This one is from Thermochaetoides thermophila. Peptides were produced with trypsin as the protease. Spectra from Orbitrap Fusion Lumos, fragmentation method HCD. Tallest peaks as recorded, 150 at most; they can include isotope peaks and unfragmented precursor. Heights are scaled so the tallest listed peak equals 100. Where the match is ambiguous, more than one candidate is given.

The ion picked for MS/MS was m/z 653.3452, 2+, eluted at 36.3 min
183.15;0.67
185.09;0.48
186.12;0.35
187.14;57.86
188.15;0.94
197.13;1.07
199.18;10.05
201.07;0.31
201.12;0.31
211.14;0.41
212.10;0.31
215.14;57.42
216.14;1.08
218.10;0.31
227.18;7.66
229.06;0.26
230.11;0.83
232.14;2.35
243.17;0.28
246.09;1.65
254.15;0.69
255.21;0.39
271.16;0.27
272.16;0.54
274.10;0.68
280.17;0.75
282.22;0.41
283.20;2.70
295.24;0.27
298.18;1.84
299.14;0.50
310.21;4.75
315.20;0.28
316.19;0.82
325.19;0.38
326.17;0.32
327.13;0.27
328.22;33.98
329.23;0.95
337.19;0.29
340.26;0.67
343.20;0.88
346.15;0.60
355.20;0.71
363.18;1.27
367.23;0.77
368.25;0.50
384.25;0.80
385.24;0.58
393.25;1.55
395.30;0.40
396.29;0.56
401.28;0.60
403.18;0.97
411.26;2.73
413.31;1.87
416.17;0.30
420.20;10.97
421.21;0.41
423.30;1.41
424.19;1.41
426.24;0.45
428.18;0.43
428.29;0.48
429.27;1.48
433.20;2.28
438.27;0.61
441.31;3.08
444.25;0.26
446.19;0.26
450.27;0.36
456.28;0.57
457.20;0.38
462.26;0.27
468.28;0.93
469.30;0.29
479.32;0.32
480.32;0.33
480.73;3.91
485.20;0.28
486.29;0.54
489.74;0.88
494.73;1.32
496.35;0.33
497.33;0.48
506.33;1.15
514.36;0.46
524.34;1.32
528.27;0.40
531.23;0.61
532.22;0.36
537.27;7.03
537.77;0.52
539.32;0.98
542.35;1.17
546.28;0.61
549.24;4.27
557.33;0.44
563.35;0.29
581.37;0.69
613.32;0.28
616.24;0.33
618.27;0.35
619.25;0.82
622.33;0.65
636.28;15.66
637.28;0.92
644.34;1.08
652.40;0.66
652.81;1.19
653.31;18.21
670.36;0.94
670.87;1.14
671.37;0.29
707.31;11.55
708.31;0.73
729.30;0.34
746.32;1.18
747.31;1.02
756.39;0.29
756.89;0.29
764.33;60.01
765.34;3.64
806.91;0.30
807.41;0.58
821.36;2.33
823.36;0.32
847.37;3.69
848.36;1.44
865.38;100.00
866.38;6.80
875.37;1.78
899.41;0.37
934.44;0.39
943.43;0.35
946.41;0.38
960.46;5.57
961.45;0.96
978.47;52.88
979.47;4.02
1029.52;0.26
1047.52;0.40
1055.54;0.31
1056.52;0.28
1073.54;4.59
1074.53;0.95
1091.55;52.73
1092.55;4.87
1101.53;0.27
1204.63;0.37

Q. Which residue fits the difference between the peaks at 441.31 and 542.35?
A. With a residue mass of 101.05, threonine (T) matches the gap of 101.04.

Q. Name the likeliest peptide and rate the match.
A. TILLTGASEGMGR, high

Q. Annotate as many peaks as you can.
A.
a2	187.14
a2 13C	188.15
b2-H2O	197.13
int IL-CO	199.18
int TGA-H2O	212.10
b2	215.14
b2 13C	216.14
int IL	227.18
int TGA	230.11
y2	232.14
int GMG	246.09
int LTG-H2O	254.15
int LTG	272.16
int SEG	274.10
b3-H2O	310.21
b3	328.22
b3 13C	329.23
int ILL	340.26
int LTGA	343.20
y3-NH3	346.15
y3	363.18
int LLTG	385.24
y4-NH3	403.18
a4	413.31
y4	420.20
y4 13C	421.21
b4-H2O	423.30
y9-H2O^2	424.19
y9^2	433.20
b4	441.31
y10-H2O^2	480.73
y10^2	489.74
a5	514.36
b5-H2O	524.34
y5-H2O	531.23
y5-NH3	532.22
y11-H2O^2	537.27
y11-H2O^2 13C	537.77
b5	542.35
y11^2	546.28
y5	549.24
b6-H2O	581.37
y6-H2O	618.27
y6-NH3	619.25
y6	636.28
y6 13C	637.28
precursor-H2O^2	644.34
y7	707.31
y7 13C	708.31
y8-H2O	746.32
y8-NH3	747.31
y8	764.33
y8 13C	765.34
y9-H2O	847.37
y9-NH3	848.36
y9	865.38
y9 13C	866.38
y10-H2O	960.46
y10-NH3	961.45
y10	978.47
y10 13C	979.47
y11-H2O	1073.54
y11-H2O 13C	1074.53
y11	1091.55
y11 13C	1092.55
y12	1204.63

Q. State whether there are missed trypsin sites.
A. None.

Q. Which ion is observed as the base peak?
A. Assignment for m/z 865.38: y9, i.e. the last 9 residues (TGASEGMGR), charge 1+.